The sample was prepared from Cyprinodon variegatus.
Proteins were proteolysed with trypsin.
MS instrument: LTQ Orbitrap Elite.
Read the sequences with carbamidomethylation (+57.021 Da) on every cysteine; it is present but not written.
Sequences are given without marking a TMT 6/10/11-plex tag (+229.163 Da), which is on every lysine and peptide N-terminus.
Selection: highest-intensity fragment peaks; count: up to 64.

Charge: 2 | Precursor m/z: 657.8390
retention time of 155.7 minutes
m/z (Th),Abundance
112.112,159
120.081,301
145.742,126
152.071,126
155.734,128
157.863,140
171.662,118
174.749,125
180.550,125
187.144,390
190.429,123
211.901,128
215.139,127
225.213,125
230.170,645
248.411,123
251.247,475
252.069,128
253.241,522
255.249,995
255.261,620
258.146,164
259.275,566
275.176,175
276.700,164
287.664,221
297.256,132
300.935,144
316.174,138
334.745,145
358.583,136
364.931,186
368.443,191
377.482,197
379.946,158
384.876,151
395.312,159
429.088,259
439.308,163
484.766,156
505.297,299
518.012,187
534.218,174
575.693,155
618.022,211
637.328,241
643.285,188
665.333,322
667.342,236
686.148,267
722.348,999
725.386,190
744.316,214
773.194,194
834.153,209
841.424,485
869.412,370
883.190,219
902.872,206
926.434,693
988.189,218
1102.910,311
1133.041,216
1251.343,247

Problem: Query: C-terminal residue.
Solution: G, that is, glycine.

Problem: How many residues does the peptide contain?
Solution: 10 amino acid residues.

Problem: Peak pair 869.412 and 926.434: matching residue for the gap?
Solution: The gap is 57.022, which matches glycine (G), residue mass 57.021.

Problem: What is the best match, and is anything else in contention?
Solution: FQCGFGVTIG - 95%

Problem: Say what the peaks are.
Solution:
120.081 → Imm-F
230.170 → cleaved tag
505.297 → b2
637.328 → a3
665.333 → b3
722.348 → b4
841.424 → a5
869.412 → b5
926.434 → b6